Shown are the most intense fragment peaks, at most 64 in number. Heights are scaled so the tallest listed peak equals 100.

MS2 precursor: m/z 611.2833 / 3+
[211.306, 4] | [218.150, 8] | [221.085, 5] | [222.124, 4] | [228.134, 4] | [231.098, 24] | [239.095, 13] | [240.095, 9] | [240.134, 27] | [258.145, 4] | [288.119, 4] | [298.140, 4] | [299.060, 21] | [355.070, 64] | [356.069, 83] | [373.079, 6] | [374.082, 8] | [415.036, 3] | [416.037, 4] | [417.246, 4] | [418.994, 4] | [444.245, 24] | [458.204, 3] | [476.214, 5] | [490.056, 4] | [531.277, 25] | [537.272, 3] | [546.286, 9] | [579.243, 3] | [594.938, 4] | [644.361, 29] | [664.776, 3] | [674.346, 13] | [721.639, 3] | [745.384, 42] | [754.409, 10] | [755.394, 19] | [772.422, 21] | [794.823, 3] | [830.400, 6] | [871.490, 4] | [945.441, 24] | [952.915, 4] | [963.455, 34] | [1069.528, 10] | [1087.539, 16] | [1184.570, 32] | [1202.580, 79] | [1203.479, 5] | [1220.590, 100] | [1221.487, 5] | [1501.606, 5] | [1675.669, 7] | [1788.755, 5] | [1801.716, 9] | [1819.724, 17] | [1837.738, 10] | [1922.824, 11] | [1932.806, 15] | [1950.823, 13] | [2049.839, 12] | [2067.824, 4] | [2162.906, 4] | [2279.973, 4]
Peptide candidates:
* VLVDGC[Carbamidomethyl]WGFSSTASMSK - 0.60
* something else - 0.40
Measured neutral mass: 1830.828 Da
Peak labels:
[211.306, 4] [unknown] | [218.150, 8] [unknown] | [221.085, 5] [unknown] | [222.124, 4] [unknown] | [228.134, 4] [unknown] | [231.098, 24] [unknown] | [239.095, 13] [unknown] | [240.095, 9] [unknown] | [240.134, 27] [unknown] | [258.145, 4] [unknown] | [288.119, 4] [unknown] | [298.140, 4] [unknown] | [299.060, 21] [unknown] | [355.070, 64] [unknown] | [356.069, 83] [unknown] | [373.079, 6] [unknown] | [374.082, 8] [unknown] | [415.036, 3] [unknown] | [416.037, 4] [unknown] | [417.246, 4] [unknown] | [418.994, 4] [unknown] | [444.245, 24] [unknown] | [458.204, 3] [unknown] | [476.214, 5] [unknown] | [490.056, 4] [unknown] | [531.277, 25] [unknown] | [537.272, 3] [unknown] | [546.286, 9] [unknown] | [579.243, 3] [unknown] | [594.938, 4] [unknown] | [644.361, 29] [unknown] | [664.776, 3] [unknown] | [674.346, 13] [unknown] | [721.639, 3] [unknown] | [745.384, 42] [unknown] | [754.409, 10] [unknown] | [755.394, 19] [unknown] | [772.422, 21] [unknown] | [794.823, 3] [unknown] | [830.400, 6] [b7] | [871.490, 4] [unknown] | [945.441, 24] [y9] | [952.915, 4] [unknown] | [963.455, 34] [unknown] | [1069.528, 10] [unknown] | [1087.539, 16] [unknown] | [1184.570, 32] [unknown] | [1202.580, 79] [unknown] | [1203.479, 5] [unknown] | [1220.590, 100] [unknown] | [1221.487, 5] [unknown] | [1501.606, 5] [unknown] | [1675.669, 7] [unknown] | [1788.755, 5] [unknown] | [1801.716, 9] [unknown] | [1819.724, 17] [unknown] | [1837.738, 10] [unknown] | [1922.824, 11] [unknown] | [1932.806, 15] [unknown] | [1950.823, 13] [unknown] | [2049.839, 12] [unknown] | [2067.824, 4] [unknown] | [2162.906, 4] [unknown] | [2279.973, 4] [unknown]

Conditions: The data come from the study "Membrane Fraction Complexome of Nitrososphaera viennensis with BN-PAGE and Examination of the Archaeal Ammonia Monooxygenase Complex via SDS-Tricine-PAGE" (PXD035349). Source species: Nitrososphaera viennensis EN76. Proteins were proteolysed with trypsin. The data come from Q Exactive HF. Processing: isotope clusters collapsed and converted to charge 1; other peaks left as measured.